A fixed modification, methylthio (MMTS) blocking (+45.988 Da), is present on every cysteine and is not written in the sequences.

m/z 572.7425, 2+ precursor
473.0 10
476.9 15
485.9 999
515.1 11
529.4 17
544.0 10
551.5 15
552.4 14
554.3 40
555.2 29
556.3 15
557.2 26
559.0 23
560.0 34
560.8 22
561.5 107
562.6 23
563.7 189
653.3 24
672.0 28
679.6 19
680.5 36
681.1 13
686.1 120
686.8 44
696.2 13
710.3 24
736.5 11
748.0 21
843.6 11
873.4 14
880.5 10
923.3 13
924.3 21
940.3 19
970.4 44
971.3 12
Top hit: SSPYCTDVAR [0.99]
Modified residues: only the fixed ones | Formula: C46H73N13O17S2 | Monoisotopic mass: 1143.4689 Da | Error: +1.4 ppm | Cleavages seen: 3 of 9 | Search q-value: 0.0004 | Protein match: 2-oxoglutarate dehydrogenase complex component E1 (BEMITA_LOCUS5149, A0A9P0F2D5) | Location: 468-477 | Organism: Bemisia tabaci | Order not fixed by the main ion series: P3-Y4, T6-R10
Peak annotations: 485.9: y8++; 561.5: y5+; 562.6: y5+ isotope; 563.7: precursor-H2O++; 710.3: y6+

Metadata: Source organism: Bemisia tabaci. Recorded for this sample: material: whole adult insects; medium: cotton seedlings. Digestion enzyme: trypsin. Tandem mass spectra were obtained on LTQ Orbitrap Velos. Fragment tolerance: 0.5 m/z.